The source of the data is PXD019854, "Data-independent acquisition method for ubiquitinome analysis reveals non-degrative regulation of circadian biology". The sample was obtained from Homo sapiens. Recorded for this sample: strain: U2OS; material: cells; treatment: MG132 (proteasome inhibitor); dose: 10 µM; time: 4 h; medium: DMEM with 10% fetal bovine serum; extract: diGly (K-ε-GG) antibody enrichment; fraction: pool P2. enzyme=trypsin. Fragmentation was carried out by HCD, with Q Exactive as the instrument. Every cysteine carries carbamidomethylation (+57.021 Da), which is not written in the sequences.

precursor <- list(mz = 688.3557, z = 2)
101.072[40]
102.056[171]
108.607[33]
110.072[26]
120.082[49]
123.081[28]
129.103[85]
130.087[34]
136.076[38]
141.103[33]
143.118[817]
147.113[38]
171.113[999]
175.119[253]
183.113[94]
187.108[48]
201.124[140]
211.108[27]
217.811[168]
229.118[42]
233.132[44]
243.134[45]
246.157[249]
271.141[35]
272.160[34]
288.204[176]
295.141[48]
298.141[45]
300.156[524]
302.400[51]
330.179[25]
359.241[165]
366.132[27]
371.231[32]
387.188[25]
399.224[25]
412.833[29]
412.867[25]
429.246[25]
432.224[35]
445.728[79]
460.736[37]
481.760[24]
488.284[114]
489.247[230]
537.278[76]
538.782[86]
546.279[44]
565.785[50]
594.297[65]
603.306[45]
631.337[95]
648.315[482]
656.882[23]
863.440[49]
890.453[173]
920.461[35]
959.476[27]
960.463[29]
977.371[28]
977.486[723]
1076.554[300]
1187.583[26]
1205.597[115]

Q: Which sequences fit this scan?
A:
#1 GLEVSK[GG]CEIAR (99%)

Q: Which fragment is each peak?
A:
- 171.113: b2
- 143.118: a2
- 977.486: y7
- 300.156: b3
- 648.315: y5
- 1076.554: y8
- 175.119: y1
- 246.157: y2
- 489.247: y7 2+
- 890.453: y6
- 102.056: imm. E
- 359.241: y3
- 201.124: internal-EV-CO
- 1205.597: y9
- 488.284: y4
- 538.782: y8 2+
- 445.728: y6 2+
- 594.297: y9-H2O 2+
- 565.785: b9 2+
- 187.108: internal-VS
- 243.134: internal-LE
- 603.306: y9 2+
- 229.118: internal-EV
- 272.160: a3
- 371.231: a4
- 960.463: y7-NH3
- 211.108: internal-EV-H2O
- 959.476: y7-H2O
- 1187.583: y9-H2O
- 399.224: b4
- 330.179: internal-SK[GG]
- 429.246: internal-VSK[GG]